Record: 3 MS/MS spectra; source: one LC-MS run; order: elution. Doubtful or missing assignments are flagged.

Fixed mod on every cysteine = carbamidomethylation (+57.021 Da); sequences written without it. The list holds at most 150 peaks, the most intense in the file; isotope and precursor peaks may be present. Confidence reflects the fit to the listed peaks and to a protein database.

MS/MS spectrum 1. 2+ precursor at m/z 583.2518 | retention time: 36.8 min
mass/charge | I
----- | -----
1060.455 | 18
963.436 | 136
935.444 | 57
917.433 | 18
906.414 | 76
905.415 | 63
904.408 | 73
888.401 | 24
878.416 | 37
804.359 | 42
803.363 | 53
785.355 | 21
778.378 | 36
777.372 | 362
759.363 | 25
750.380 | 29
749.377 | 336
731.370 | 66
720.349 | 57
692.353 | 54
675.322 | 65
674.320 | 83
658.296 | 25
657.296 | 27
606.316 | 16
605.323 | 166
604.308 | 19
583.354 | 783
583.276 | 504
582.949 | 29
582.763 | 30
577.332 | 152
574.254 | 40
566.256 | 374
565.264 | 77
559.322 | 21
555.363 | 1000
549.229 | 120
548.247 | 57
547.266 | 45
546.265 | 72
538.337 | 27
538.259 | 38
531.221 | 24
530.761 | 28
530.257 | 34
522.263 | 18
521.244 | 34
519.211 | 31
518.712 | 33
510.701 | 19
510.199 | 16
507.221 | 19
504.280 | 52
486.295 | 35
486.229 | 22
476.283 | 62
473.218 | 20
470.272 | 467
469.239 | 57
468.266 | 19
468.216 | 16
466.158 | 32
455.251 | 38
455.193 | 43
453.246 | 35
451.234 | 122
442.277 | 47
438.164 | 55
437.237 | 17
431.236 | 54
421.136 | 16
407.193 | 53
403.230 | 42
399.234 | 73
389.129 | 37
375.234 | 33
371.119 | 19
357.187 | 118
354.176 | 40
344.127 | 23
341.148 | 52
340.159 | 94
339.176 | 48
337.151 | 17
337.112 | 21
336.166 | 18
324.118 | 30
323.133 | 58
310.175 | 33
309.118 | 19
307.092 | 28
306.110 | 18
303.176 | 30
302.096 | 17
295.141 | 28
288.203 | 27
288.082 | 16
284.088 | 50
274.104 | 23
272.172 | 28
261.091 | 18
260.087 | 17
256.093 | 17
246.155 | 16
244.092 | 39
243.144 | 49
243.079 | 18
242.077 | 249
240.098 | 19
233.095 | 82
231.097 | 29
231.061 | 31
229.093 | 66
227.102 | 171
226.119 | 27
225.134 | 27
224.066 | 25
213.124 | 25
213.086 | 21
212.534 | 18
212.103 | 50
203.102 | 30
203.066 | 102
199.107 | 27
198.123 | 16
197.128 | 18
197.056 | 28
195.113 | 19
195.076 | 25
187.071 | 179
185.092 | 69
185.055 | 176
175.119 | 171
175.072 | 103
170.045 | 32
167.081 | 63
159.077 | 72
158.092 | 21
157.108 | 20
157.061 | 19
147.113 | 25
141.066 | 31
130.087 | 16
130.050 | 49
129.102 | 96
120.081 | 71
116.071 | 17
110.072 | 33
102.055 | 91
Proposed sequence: DSGEGDTTS(fo)LR
Assignment confidence: low, 45%
Not ruled out: DSGEGDT(fo)TSLR - very low, 25%; DSGEGDTT(fo)SLR - very low, 15%
The doubt is over which residue is modified.
Protein: Ankyrin-1 (Ank1, Q02357)
Protein positions: 1157-1167
Neutral mass: 1164.489 Da
Matched peaks for the leading candidate:
ion	m/z
y7	777.37
b3-H2O	242.08
b2-H2O	185.06
y1	175.12
y5	605.32
y9	963.44
a2	175.07
b2	203.07
immonium E	102.06
y8	906.41
y6	720.35
y4	504.28
int(EGD-H2O)	284.09
y3	403.23
int(GEG)	244.09
b4	389.13
y7 isotope	778.38
y2	288.20
y7-H2O	759.36
y8-H2O	888.40
int(SGE)	274.10
y1-NH3	158.09
y9-H2O++	473.22
y1-H2O	157.11
b4-H2O	371.12
b3-H2O isotope	243.08
int(SGE-H2O)	256.09
int(EGD)	302.10
b3	260.09

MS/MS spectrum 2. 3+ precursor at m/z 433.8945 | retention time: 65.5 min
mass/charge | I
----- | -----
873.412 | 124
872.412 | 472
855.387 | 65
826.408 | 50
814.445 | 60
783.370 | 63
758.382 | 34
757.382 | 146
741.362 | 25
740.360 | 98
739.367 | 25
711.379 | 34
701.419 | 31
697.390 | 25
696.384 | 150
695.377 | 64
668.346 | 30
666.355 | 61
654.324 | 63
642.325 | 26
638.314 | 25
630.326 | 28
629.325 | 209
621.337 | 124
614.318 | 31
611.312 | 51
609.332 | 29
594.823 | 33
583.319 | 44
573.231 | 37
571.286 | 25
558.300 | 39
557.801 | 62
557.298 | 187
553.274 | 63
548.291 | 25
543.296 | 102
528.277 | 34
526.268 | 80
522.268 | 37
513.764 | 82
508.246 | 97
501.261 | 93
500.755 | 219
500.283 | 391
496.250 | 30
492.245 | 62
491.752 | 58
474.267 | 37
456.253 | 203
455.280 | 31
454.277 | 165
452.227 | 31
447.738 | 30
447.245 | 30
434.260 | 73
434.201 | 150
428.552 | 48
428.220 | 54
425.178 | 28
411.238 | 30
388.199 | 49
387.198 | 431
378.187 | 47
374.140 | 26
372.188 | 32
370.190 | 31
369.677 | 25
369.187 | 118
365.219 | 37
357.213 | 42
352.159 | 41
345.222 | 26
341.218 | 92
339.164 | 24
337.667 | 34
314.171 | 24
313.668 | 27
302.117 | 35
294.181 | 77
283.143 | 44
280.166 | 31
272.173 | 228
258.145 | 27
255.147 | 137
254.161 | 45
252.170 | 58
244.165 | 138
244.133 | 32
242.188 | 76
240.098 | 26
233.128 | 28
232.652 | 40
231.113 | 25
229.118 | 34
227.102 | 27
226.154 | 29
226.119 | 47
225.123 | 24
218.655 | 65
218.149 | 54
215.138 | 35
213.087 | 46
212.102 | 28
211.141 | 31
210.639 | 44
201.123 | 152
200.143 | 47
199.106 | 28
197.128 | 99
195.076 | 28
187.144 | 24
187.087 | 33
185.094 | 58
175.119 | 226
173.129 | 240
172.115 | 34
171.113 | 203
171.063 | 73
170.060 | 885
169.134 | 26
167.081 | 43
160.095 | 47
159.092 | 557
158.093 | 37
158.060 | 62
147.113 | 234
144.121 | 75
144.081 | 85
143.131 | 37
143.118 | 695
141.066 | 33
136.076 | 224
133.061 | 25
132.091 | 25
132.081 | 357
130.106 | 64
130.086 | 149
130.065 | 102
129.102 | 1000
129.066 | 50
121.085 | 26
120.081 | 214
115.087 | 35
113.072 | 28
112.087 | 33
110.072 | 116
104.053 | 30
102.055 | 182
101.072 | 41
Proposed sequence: WLKDQELS(fo)PR
Assignment confidence: fairly high, 90%
Theoretical neutral mass: 1298.6619 Da
Bond coverage: 9 of 9
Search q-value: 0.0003
Protein: NADH dehydrogenase [ubiquinone] 1 beta subcomplex subunit 6 (Ndufb6, Q3UIU2)
Protein positions: 22-31
Neutral mass: 1298.662 Da
Matched peaks:
ion	m/z
immonium W	159.09
y7	872.41
y3	387.20
y4	500.28
y2	272.17
y1	175.12
y8++	500.76
y5	629.33
y9++	557.30
immonium E	102.06
y6	757.38
y2-NH3	255.15
y7 isotope	873.41
y3-H2O	369.19
b4	543.30
y6-NH3	740.36
y8++ isotope	501.26
b4-NH3	526.27
y7-NH3	855.39
b5-NH3	654.32
b6-NH3	783.37
y9++ isotope	557.80
y8-NH3++	492.25
y8-H2O++	491.75
prec-NH3+++	428.22
y5-H2O	611.31
y3 isotope	388.20
prec-NH3+++ isotope	428.55
immonium W isotope	160.10
y2-H2O	254.16
int(LKD)	357.21
immonium Q	101.07
y9++ 2nd isotope	558.30
y1-NH3	158.09
y6 isotope	758.38
immonium R-NH3	112.09
int(KDQ)	372.19
y3-H2O isotope	370.19
b3-NH3	411.24
y5 isotope	630.33
y6-H2O	739.37
y6-NH3 isotope	741.36
y9-H2O++	548.29

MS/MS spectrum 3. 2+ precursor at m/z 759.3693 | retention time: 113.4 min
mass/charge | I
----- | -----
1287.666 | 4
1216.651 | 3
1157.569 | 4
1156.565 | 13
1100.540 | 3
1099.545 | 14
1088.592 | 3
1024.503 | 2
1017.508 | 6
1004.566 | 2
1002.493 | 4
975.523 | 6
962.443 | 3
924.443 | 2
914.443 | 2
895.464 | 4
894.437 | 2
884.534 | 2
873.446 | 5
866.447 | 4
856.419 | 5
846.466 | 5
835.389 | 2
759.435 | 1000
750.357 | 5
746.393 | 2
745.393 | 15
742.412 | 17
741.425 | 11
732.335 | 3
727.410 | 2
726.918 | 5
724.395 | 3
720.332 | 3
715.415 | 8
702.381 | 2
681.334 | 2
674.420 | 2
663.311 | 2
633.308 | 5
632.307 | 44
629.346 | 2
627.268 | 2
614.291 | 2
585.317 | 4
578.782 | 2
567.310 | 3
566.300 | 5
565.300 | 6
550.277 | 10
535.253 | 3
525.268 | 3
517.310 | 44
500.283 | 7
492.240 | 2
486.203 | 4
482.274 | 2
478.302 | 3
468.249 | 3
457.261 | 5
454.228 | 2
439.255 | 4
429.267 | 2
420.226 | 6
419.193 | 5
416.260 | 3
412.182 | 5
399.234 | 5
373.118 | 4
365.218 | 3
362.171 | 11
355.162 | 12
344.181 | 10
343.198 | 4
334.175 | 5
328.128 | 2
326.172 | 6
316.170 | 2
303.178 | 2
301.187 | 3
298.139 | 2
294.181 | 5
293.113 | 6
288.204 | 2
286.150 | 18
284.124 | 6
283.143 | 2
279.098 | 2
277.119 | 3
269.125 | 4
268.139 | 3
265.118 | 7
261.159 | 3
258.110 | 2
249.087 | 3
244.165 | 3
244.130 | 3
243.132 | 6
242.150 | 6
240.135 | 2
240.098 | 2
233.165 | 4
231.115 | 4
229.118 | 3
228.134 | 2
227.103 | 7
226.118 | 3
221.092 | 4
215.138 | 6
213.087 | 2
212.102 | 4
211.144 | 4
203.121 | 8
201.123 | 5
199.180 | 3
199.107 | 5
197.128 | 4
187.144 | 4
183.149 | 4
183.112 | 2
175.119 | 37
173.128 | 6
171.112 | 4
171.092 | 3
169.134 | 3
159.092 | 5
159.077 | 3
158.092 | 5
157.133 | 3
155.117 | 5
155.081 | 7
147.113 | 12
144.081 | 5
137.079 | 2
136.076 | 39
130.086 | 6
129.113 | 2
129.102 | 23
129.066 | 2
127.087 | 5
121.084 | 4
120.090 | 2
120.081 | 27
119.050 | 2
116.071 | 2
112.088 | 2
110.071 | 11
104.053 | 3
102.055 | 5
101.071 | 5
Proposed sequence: (fo)-GYLGPEQLPDCLK
Assignment confidence: fairly high, 85%
Theoretical neutral mass: 1516.7232 Da
Bond coverage: 10 of 12
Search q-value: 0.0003
Protein: Malate dehydrogenase, mitochondrial (Mdh2, P08249)
Protein positions: 79-91
Neutral mass: 1516.724 Da
Matched peaks:
ion	m/z
y5	632.31
immonium Y	136.08
y1-H2O	129.10
y6	745.39
y9	1099.55
y10	1156.57
int(PEQ)	355.16
y1	147.11
b3	362.17
y9++	550.28
int(LPD)	326.17
int(GPE)	284.12
int(PEQLP)	565.30
y1-NH3	130.09
y3	420.23
int(GPEQ)	412.18
prec-H2O++	750.36
immonium E	102.06
a3	334.18
y5 isotope	633.31
immonium Q	101.07
y7-NH3	856.42
b4	419.19
y7	873.45
y8	1002.49
int(PDC)	373.12
int(LPDC)	486.20
y10 isotope	1157.57
a2	221.09
y9 isotope	1100.54
y4	535.25
b2	249.09
int(PEQL)	468.25
immonium Y isotope	137.08
y5-H2O	614.29
y6 isotope	746.39
int(QLPD)	454.23
y10++	578.78

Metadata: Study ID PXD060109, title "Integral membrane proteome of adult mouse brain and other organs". Source species: Mus musculus. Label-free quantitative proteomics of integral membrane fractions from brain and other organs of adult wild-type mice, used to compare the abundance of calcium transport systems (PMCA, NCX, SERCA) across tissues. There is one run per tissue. Conditions of this sample: genotype: wild type; material: heart; extract: integral membrane fraction (carbonate-extracted); time: adult. Cleavage enzyme: trypsin.